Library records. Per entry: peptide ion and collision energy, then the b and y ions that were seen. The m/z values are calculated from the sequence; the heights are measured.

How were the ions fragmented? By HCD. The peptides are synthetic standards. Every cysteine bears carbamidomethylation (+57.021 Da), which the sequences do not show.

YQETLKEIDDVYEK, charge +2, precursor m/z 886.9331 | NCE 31
(147.113 791) (y1);
(276.155 783) (y2);
(292.129 999) (b2);
(421.172 367) (b3);
(439.219 882) (y3);
(522.219 333) (b4);
(538.287 428) (y4);
(618.293 569) (b10++);
(635.304 190) (b5);
(653.314 497) (y5);
(676.851 155) (y11++);
(741.372 434) (y12++);
(768.341 343) (y6);
(881.425 313) (y7);
(1005.525 127) (b8);
(1010.468 748) (y8);
(1120.552 166) (b9);
(1138.563 851) (y9);
(1235.579 383) (b10);
(1251.647 425) (y10);
(1334.647 620) (b11);
(1352.694 309) (y11);
(1481.737 462) (y12);
(1497.711 148) (b12);
(1626.753 135) (b13)

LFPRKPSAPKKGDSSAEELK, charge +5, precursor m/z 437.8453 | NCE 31
(147.113 924) (y1);
(259.645 13) (y4++);
(260.197 999) (y2);
(261.160 443) (b2);
(276.169 15) (b7+++);
(295.163 76) (y5++);
(338.679 15) (y6++);
(389.239 412) (y3);
(413.750 16) (b7++);
(430.230 61) (y12+++);
(449.269 50) (b8++);
(474.945 49) (b13+++);
(503.956 120) (b14+++);
(518.282 949) (y4);
(532.267 25) (y10++);
(532.967 201) (b15+++);
(556.646 172) (b16+++);
(561.843 26) (b10++);
(589.319 491) (y5);
(596.314 36) (y11++);
(599.660 46) (b17+++);
(642.353 70) (y18+++);
(642.674 69) (b18+++);
(644.841 101) (y12++);
(676.351 78) (y6);
(755.430 45) (b14++);
(763.383 70) (y7);
(772.402 50) (y15++);
(834.465 41) (b16++);
(897.531 45) (b8);
(935.432 35) (y9);
(1063.527 17) (y10)

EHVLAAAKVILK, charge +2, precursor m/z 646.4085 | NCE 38
(147.113 176) (y1);
(260.197 148) (y2);
(267.109 999) (b2);
(366.177 602) (b3);
(373.281 69) (y3);
(460.272 19) (b9++);
(472.349 77) (y4);
(479.261 66) (b4);
(516.814 6) (b10++);
(550.298 66) (b5);
(581.887 25) (y11++);
(600.444 41) (y5);
(621.336 90) (b6);
(671.481 44) (y6);
(692.373 87) (b7);
(742.519 71) (y7);
(813.556 120) (y8);
(820.468 23) (b8);
(919.536 31) (b9);
(926.640 151) (y9);
(1025.708 79) (y10);
(1032.620 13) (b10)

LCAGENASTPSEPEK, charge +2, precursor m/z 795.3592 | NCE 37
(147.113 102) (y1);
(274.122 357) (b2);
(276.155 89) (y2);
(345.159 58) (b3);
(373.208 999) (y3);
(402.181 22) (b4);
(502.251 63) (y4);
(531.223 25) (b5);
(589.283 61) (y5);
(645.266 4) (b6);
(686.336 858) (y6);
(716.303 17) (b7);
(787.383 148) (y7);
(874.415 180) (y8);
(945.452 110) (y9);
(1059.495 109) (y10);
(1188.538 28) (y11);
(1245.559 93) (y12);
(1316.596 102) (y13);
(1476.627 5) (y14)

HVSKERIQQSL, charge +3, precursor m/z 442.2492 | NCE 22
(110.071 48) (imm. H);
(132.102 257) (y1);
(219.134 292) (y2);
(237.135 117) (b2);
(291.156 8) (b5++);
(324.167 7) (b3);
(347.193 36) (y3);
(369.206 35) (b6++);
(425.748 34) (b7++);
(437.243 150) (y7++);
(475.251 7) (y4);
(489.778 265) (b8++);
(544.807 100) (y9++);
(553.807 795) (b9++);
(594.341 96) (y10++);
(597.323 999) (b10++);
(744.436 11) (y6)

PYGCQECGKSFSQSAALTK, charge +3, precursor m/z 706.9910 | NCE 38
(147.113 519) (y1);
(248.160 999) (y2);
(261.123 414) (b2);
(318.145 316) (b3);
(361.245 430) (y3);
(432.282 346) (y4);
(478.175 167) (b4);
(503.319 185) (y5);
(584.232 46) (b10++);
(590.351 301) (y6);
(606.234 140) (b5);
(692.848 59) (y13++);
(718.409 105) (y7);
(735.277 194) (b6);
(765.311 25) (b13++);
(805.441 364) (y8);
(895.307 97) (b7);
(901.414 52) (y16++);
(929.925 109) (y17++);
(952.329 40) (b8);
(952.510 186) (y9);
(1011.456 91) (y18++);
(1039.542 369) (y10);
(1080.424 78) (b9);
(1224.658 87) (y12);
(1384.689 89) (y13)